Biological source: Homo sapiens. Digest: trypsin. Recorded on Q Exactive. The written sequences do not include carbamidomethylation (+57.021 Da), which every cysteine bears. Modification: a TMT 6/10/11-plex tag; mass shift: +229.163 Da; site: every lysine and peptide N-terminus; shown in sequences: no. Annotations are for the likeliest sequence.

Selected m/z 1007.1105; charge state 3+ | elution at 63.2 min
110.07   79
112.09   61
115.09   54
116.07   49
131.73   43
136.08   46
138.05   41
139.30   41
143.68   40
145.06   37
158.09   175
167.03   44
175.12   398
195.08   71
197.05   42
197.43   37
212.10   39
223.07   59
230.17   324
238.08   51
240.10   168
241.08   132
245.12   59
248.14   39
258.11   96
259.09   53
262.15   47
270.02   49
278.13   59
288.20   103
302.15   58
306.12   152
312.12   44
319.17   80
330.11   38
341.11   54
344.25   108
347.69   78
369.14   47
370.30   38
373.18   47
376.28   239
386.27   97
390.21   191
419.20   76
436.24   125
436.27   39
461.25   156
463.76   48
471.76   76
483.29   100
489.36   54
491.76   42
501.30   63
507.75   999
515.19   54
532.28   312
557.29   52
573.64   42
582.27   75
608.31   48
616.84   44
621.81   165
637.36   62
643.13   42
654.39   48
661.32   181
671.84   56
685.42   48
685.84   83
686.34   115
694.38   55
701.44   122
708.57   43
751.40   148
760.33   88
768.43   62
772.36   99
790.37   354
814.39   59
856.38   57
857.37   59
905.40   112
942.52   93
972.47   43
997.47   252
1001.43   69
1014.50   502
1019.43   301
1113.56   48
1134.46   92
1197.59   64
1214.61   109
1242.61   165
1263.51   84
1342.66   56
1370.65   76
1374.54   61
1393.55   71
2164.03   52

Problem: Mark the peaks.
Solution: 507.75: b9(2+), 1014.50: b9, 175.12: y1, 790.37: y8, 230.17: cleaved tag, 532.28: y6, 1019.43: y10, 997.47: b9-17, 390.21: y4, 661.32: y7, 158.09: y1-17, 240.10: internal EQ-18, 1242.61: b11, 621.81: b11(2+), 461.25: y5, 751.40: b7-17, 241.08: internal EE-18, 686.34: b12(2+) iso1, 905.40: y9, 1214.61: a11, 483.29: b3-17, 772.36: y8-18, 386.27: b1, 258.11: internal EQ, 1134.46: y11, 1263.51: y12, 685.84: b12(2+), 319.17: y3, 347.69: b6-17(2+), 1001.43: precursor-17(3+), 637.36: b5-17, 768.43: b7, 1374.54: y13-18, 112.09: R-17 immonium, 245.12: y2-17, 814.39: b14(2+), 302.15: y3-17, 694.38: b6-17, 515.19: internal PGGGMD, 259.09: internal EE, 557.29: b10(2+), 654.39: b5, 1113.56: b10, 373.18: y4-17, 262.15: y2, 212.10: internal GGP, 145.06: internal GS

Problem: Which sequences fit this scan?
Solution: RGGPGGGMDVEQQEEEDNDEEAAAGSR, 99%